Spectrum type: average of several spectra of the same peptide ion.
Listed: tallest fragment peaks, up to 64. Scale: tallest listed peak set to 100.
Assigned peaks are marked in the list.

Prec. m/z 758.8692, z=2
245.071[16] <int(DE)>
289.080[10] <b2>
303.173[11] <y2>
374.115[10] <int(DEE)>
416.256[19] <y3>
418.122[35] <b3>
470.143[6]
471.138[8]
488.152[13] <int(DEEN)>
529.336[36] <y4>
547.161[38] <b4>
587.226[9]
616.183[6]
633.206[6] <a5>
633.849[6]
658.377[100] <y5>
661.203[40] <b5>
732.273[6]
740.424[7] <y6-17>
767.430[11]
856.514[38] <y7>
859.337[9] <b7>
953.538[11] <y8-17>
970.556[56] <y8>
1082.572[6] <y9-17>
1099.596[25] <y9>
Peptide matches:
#1 (ac)-MDEENVVELLQR (99%)
Modifications: acetylation on the N-terminus
Calculated monoisotopic mass: 1515.7239 Da
Stretches of unproven order: M1-D2, Q11-R12

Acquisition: The sample under study is from Zea mays. Fragmentation technique: CID.